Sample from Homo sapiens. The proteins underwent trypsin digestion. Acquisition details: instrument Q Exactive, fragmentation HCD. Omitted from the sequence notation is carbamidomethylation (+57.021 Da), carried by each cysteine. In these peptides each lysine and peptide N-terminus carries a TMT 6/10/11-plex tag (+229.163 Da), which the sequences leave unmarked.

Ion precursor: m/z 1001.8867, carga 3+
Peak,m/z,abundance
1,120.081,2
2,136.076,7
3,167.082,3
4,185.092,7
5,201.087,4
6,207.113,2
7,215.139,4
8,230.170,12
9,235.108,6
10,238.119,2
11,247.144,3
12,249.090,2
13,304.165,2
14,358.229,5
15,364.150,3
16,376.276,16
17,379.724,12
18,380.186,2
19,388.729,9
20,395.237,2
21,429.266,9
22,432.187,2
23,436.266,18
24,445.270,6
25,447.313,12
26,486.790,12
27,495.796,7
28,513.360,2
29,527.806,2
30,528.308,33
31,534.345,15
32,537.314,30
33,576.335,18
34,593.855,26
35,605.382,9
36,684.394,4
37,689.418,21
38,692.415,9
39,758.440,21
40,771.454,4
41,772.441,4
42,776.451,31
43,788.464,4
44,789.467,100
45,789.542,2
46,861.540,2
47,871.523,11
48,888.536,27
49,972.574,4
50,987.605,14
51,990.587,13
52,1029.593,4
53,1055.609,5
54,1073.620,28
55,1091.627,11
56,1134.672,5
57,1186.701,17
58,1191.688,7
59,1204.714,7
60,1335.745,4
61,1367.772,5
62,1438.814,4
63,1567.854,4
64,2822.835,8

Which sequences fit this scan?
GAAFLSITTIYAETGSGFVVPSASAK
ID confidence: secure, 99%

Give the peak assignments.
ion	m/z
Imm-F	120.081
Imm-Y	136.076
PS-H2O internal	167.082
PS internal	185.092
AE internal	201.087
YA-CO internal	207.113
IT internal	215.139
cleaved tag	230.170
YA internal	235.108
FV internal	247.144
GFV internal	304.165
b(2)	358.229
YAE internal	364.150
y(1)	376.276
y(6)++	395.237
b(3)	429.266
y(2)	447.313
y(3)	534.345
b(4)	576.335
y(4)	605.382
b(5)	689.418
y(5)	692.415
b(6)-H2O	758.440
y(6)-H2O	771.454
y(6)-NH3	772.441
b(6)	776.451
y(6)	789.467
b(7)-H2O	871.523
y(7)	888.536
b(8)-H2O	972.574
y(8)	987.605
b(8)	990.587
b(9)-H2O	1073.620
b(9)	1091.627
y(9)	1134.672
b(10)-H2O	1186.701
y(10)	1191.688
b(10)	1204.714
y(12)	1335.745
b(11)	1367.772
b(12)	1438.814
b(13)	1567.854

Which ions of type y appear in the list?
y1, y2, y3, y4, y5, y6, y7, y8, y9, y10 and y12.